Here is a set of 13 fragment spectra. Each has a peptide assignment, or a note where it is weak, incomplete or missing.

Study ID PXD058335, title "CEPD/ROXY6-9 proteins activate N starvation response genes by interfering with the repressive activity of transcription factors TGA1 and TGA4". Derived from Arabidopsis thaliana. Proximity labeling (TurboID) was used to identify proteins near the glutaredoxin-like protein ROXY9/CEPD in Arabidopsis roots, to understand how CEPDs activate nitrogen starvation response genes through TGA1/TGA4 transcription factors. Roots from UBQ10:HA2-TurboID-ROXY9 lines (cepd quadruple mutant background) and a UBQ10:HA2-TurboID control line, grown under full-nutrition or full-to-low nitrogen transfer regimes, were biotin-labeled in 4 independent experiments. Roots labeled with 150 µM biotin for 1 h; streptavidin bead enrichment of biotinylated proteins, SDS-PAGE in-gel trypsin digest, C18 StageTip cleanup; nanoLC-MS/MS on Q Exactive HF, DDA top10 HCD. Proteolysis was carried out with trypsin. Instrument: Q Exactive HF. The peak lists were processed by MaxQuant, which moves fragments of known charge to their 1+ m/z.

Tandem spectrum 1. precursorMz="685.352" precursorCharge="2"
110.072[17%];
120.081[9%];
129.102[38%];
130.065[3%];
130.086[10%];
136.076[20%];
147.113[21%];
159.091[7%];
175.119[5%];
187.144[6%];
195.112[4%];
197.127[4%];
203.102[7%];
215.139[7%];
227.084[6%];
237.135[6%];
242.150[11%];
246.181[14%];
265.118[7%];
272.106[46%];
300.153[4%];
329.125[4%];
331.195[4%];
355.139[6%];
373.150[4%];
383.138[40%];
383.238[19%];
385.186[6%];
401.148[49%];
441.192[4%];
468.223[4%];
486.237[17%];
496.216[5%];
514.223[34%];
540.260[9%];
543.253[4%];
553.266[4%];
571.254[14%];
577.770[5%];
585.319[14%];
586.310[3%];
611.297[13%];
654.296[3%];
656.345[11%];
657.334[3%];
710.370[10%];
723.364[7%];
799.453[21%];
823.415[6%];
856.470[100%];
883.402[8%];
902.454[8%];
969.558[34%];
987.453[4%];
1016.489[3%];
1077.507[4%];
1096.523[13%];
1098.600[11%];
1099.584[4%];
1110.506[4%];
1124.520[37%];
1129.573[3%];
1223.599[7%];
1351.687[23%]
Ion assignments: y1 +K 147.113; y2 +V 246.181; y3 +H 383.238; y5 +AM 585.319; y7 +IT 799.453; y8 +G 856.470; y9 +L 969.558; y10 +E 1098.600; b2 +C[+39.9949]K 272.106; b3 +E 401.148; b5 +LG 571.254; b9 987.453; b10 +H 1124.520; b11 +V 1223.599; y1-H2O 129.102; y1-NH3 130.086; b3-H2O 383.138; b4-H2O 496.216; a3 373.150; a10 1096.523; int IT-CO 187.144; int IT-H2O 197.127; int IT 215.139; int HV 237.135; int ELG 300.153; int TAMH 441.192; imm(H) 110.072
Candidates:
1. C[+39.9949]KELGITAMHVK (75%)
2. something unlisted (25%)
Observed mass: 1368.689 Da

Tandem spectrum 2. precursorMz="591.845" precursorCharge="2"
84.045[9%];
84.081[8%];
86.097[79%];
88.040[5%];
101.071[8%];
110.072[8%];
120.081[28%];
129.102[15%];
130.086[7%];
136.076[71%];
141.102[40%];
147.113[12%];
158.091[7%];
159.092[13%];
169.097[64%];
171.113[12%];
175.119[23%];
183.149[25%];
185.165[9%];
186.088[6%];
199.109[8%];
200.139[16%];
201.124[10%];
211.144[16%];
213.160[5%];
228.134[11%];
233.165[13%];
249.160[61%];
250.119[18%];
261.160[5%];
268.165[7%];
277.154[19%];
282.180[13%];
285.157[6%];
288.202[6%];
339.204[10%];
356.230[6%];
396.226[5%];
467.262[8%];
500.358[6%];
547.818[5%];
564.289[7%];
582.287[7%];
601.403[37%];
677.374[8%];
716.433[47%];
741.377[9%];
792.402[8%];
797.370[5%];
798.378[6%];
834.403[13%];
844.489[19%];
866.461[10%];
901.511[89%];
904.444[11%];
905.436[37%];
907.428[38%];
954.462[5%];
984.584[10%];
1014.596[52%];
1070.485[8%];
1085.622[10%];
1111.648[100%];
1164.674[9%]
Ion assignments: y1 +R 175.119; y2 +L 288.202; y4 +VL 500.358; y5 +T 601.403; y6 +N[+0.9840] 716.433; y7 +Q 844.489; y8 +G 901.511; y9 +L 1014.596; y10 +P 1111.648; b2 +AP 169.097; b3 +L 282.180; b4 +G 339.204; b5 +Q 467.262; b6 +N[+0.9840] 582.287; y1-NH3 158.091; y10-NH3++ 547.818; a2 141.102; int LG 171.113; int PL-CO 183.149; int VL-CO 185.165; int GQ 186.088; int TV 201.124; int PL 211.144; int VL 213.160; int PLG 268.165; int PLGQ 396.226; imm(Q-NH3) 84.045; imm(L/I) 86.097; imm(Q) 101.071
Candidates:
1. APLGQN[+0.9840]TVLLR (99%)
Elemental formula: C52H91N15O16 | Matched intensity: 58% | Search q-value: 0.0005 | Observed mass: 1181.675 Da | Order not shown by the fragments: V8-L9

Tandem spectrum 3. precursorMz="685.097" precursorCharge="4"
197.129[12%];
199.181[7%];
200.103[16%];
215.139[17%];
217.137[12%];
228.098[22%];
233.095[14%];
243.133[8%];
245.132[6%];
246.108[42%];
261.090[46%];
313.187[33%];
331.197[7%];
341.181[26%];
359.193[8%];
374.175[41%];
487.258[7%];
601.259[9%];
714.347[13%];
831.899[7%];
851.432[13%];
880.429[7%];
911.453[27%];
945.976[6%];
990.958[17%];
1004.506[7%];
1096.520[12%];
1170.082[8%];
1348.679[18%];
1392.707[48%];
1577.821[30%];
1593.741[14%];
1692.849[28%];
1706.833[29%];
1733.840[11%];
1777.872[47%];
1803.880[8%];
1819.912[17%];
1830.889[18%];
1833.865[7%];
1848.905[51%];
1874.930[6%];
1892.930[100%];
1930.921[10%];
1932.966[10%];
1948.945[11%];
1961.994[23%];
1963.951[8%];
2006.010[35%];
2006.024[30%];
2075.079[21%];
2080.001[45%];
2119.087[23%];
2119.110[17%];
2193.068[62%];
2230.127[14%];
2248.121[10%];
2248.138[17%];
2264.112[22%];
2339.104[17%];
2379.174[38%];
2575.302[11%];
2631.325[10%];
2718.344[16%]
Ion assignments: y13 1392.707; y15 +GK 1577.821; y16 +D 1692.849; y17++ +E 911.453; y18 +A 1892.930; y19 +L 2006.010; y20 +L 2119.110; y21 +E 2248.138; y22 +M 2379.174; b3 +SGT 246.108; b4 +I 359.193; b21++ 1096.520; b22 +F 2339.104; y17-H2O 1803.880; y18-H2O 1874.930; y21-H2O 2230.127; y24-H2O 2575.302; b3-H2O 228.098; b4-H2O 341.181; b6-H2O 601.259; b7-H2O 714.347; a4 331.197; int PV 197.129; int TI 215.139; int IM-CO 217.137; int ME-CO 233.095; int EL 243.133; int IM 245.132; int ME 261.090; int IME 374.175; int IMEL 487.258
Candidates:
1. SGTIMELLAEDGKPVSVDTPLFVIAP plus a calcium ion in place of two protons (+37.947 Da), site not determined (40%)
2. something unlisted (60%)
Observed mass: 2736.359 Da

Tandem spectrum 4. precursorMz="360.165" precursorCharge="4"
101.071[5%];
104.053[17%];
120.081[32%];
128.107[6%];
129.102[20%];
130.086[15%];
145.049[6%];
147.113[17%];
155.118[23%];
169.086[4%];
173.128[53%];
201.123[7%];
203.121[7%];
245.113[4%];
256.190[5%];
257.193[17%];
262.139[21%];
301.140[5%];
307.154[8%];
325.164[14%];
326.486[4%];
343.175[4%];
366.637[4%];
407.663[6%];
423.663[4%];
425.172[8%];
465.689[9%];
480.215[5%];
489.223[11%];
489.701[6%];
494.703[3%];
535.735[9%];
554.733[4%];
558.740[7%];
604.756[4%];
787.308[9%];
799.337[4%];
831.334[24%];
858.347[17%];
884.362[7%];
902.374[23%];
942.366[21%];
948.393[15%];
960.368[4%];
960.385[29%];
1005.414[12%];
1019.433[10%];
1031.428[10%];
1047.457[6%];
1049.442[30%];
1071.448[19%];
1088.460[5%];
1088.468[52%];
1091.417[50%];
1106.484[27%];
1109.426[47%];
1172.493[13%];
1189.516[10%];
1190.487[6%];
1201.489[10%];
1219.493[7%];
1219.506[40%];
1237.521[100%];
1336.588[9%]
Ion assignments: y1 +K 147.113; y2 +D 262.139; y9 1106.484; y10 +M 1237.521; y11 +V 1336.588; b2 +TV 201.123; y1-H2O 129.102; y1-NH3 130.086; y2-NH3 245.113; y9-H2O 1088.468; y10-H2O 1219.506; a2 173.128; imm(M) 104.053; imm(F) 120.081
Candidates:
1. TVMENFVAFVDK + a calcium ion in place of two protons (+37.947 Da) (site open) (40%)
2. something unlisted (60%)
Observed mass: 1436.631 Da

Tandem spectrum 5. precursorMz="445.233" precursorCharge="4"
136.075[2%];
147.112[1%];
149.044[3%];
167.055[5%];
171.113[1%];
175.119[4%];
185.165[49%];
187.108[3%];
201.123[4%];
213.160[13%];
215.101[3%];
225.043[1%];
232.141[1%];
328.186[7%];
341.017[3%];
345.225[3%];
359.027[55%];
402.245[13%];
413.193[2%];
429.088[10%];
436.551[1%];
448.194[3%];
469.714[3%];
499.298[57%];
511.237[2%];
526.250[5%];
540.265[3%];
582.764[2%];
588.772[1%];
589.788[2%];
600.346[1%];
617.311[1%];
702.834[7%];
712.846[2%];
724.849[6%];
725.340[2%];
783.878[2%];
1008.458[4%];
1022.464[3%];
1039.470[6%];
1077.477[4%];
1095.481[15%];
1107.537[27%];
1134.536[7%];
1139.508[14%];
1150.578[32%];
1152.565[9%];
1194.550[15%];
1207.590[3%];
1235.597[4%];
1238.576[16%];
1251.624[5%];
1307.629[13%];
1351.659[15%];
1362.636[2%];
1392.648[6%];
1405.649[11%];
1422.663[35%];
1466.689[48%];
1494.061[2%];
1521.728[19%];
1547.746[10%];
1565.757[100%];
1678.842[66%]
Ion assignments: -
Candidates: unassigned
Observed mass: 1776.903 Da

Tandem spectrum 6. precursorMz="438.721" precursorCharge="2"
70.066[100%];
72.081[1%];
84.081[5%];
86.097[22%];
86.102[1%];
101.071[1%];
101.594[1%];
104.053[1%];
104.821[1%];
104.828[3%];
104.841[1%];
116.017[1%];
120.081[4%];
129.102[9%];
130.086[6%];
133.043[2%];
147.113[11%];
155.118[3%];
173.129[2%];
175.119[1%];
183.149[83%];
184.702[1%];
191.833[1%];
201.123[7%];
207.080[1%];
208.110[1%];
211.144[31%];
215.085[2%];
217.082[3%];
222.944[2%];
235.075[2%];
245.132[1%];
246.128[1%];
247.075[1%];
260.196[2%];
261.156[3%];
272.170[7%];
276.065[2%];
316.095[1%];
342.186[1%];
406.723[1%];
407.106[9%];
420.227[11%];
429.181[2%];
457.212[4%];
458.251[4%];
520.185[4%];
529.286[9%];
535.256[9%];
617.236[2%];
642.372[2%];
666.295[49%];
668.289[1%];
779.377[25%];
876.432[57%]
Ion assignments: y1 +K 147.113; y2 +L 260.196; y3 +C[+57.0215] 420.227; y4 +D 535.256; y5 +M 666.295; y6 +L 779.377; b2 +PL 211.144; b3 +M 342.186; b4 +D 457.212; b5 +C[+57.0215] 617.236; y1-H2O 129.102; y1-NH3 130.086; a2 183.149; prec 876.432; int LM 245.132; int MD 247.075; int DC[+57.0215] 276.065; int MDC[+57.0215] 407.106; int LMDC[+57.0215] 520.185; imm(P) 70.066; imm(K-NH3) 84.081; imm(L/I) 86.097; imm(M) 104.053; imm(C(cam)) 133.043
Candidates:
1. PLMDC[+57.0215]LK (99%)
Elemental formula: C37H65N9O11S2 | Matched intensity: 86% | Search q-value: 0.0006 | Observed mass: 875.427 Da | Order not shown by the fragments: none

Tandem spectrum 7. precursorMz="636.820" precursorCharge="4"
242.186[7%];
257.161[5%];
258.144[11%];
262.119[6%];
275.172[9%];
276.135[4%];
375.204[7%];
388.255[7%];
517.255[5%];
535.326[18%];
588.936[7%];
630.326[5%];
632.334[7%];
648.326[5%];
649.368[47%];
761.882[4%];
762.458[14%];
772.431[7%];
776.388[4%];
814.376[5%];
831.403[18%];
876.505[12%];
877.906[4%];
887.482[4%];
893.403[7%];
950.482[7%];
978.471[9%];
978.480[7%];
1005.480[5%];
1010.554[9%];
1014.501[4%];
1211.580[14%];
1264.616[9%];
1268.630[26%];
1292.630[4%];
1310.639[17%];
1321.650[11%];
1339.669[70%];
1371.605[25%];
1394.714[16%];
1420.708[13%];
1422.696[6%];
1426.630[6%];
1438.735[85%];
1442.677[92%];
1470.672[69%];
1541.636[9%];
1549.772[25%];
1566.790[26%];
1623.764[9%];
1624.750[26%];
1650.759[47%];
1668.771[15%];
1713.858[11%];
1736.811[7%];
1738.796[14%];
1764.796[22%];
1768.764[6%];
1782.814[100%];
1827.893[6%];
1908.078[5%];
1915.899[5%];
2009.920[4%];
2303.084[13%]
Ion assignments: -
Candidates: not identified
Observed mass: 2543.251 Da

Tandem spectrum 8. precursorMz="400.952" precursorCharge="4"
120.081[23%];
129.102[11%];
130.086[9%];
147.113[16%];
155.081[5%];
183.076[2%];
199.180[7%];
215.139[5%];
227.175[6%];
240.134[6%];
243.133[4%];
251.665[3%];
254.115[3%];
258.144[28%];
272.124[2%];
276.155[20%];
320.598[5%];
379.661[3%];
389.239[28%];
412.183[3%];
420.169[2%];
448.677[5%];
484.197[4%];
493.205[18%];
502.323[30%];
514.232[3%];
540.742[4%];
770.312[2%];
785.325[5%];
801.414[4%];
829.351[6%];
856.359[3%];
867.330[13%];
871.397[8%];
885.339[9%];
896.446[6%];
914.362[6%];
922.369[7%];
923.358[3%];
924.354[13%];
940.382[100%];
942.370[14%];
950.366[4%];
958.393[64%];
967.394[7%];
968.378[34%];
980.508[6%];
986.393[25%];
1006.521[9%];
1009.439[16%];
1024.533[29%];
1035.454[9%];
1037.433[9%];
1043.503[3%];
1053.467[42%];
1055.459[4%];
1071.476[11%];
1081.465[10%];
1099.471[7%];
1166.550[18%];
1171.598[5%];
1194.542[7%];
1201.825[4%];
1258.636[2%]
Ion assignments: -
Candidates: unknown
Observed mass: 1599.779 Da

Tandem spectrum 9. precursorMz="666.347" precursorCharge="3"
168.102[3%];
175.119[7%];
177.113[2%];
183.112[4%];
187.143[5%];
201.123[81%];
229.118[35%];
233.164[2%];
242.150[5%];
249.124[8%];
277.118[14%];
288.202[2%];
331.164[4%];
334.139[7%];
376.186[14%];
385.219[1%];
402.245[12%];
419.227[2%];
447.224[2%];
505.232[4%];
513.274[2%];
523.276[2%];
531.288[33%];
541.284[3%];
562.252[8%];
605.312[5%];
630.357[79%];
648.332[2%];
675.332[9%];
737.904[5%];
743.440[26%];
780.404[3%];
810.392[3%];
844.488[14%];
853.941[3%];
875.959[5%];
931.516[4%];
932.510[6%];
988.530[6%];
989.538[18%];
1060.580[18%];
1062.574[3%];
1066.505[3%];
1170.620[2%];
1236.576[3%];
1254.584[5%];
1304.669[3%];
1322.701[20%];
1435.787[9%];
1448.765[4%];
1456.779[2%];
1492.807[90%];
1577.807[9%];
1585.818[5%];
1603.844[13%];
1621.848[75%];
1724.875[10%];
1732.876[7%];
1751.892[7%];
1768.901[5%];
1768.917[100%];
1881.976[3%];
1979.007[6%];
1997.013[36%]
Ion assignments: -
Candidates: unassigned
Observed mass: 1996.019 Da

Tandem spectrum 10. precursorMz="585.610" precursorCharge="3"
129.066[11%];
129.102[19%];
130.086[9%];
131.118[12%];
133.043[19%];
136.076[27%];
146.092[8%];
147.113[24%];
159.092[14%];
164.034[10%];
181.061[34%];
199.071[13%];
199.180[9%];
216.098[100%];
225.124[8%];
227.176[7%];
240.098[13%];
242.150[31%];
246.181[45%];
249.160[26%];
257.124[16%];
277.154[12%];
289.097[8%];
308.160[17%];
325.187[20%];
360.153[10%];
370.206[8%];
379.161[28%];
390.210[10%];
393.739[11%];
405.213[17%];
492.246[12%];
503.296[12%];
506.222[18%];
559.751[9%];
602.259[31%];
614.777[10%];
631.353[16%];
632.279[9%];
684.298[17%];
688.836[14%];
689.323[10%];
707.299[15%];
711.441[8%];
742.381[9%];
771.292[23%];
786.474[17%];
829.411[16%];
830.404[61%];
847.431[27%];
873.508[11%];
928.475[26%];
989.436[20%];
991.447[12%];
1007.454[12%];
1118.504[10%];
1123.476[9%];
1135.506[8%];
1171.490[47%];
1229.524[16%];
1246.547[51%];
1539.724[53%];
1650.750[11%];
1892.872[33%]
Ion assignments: y4 492.246; b2 +QQ 257.124; b7 830.404; b2-NH3 240.098; b6-H2O 684.298
Candidates:
1. QQDSRSKSSQQ[+0.9840]ETSR at M+2 (15%)
2. QQDSRSKSSQ[+0.9840]QETSR at M+2 (10%)
3. something unlisted (75%)
Observed mass: 1753.808 Da (M+2 peak)

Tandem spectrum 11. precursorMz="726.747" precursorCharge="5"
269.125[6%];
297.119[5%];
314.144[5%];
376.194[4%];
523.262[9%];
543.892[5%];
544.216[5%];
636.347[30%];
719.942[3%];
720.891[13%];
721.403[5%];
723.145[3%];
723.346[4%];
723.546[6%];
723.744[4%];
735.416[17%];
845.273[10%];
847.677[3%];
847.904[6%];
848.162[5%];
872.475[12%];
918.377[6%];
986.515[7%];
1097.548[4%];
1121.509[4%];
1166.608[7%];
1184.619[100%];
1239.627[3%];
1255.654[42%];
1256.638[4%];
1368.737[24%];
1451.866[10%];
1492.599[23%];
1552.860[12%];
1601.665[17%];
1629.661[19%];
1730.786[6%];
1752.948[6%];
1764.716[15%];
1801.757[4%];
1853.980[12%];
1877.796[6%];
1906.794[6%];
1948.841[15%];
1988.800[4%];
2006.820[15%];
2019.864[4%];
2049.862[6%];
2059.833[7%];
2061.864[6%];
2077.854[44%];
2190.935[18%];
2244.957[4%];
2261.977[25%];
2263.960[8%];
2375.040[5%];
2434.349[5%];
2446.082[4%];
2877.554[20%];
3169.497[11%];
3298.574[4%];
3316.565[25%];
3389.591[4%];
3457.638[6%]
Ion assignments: y3 +SNR 376.194; y4 +F 523.262; y5 +L 636.347; y6 +V 735.416; y7 +H 872.475; y8 +N 986.515; y10 +PT 1184.619; y11 +A 1255.654; y12 +L 1368.737; y14 +IA 1552.860; y16 +EA 1752.948; y17 +T 1853.980; y29 3169.497; y30 +F 3316.565; b4 314.144; b9 845.273; b15 1492.599; b16 +H 1629.661; b19 +FTE 2006.820; b20 +A 2077.854; b21 +I 2190.935; b22 +A 2261.977; b24 +LA 2446.082; y10-H2O 1166.608; y30-H2O 3298.574; b4-NH3 297.119; b19-H2O 1988.800; b20-H2O 2059.833; b22-NH3 2244.957; a16 1601.665; a20 2049.862; prec-H2O^5 723.145; prec-NH3^5 723.346; prec-NH3^5 M+1 723.546; prec-NH3^5 M+2 723.744
Candidates:
1. GNAAFSSGDFTTAINHFTEAIALAPTNHVLFSNR and a calcium ion in place of two protons (+37.947 Da), position not fixed by the fragments (90%)
Observed mass: 3628.699 Da

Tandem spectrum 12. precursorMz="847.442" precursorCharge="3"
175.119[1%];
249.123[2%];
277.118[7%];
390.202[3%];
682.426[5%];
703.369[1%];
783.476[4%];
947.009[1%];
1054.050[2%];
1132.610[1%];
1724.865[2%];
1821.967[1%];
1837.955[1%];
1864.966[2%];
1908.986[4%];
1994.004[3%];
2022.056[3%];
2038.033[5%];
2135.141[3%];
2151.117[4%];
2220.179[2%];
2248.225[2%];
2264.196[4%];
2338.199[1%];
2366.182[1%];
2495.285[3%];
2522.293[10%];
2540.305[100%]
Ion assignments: -
Candidates: no peptide assigned
Observed mass: 2539.304 Da

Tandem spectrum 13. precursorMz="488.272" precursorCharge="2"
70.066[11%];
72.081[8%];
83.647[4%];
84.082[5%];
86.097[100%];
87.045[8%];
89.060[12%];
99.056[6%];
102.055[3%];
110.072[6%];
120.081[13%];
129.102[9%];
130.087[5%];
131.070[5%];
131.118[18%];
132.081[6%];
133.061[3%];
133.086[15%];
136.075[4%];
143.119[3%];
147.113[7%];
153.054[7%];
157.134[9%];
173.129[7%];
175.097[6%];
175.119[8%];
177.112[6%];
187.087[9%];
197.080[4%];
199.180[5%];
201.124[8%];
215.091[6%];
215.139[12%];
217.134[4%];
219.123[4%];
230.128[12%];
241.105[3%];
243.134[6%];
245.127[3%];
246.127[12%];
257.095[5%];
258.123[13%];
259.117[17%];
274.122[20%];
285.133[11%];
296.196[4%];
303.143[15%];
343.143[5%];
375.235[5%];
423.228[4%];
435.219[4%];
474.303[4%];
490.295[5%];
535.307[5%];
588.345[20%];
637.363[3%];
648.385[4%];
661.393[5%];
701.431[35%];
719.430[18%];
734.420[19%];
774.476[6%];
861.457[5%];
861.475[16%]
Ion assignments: y1 +R 175.119; y3 +LS 375.235; y4 +V 474.303; y5 +N 588.345; y6 +L 701.431; y7 +C[+57.0215] 861.457; b2 +LC[+57.0215] 274.122; y2-NH3 245.127; a2 246.127; imm(V) 72.081; imm(L/I) 86.097
Candidates:
1. LC[+57.0215]LNVLSR at M+1 (99%)
Elemental formula: C41H75N13O12S | Matched intensity: 35% | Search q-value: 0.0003 | Observed mass: 974.529 Da (M+1 peak) | Order not shown by the fragments: L6-S7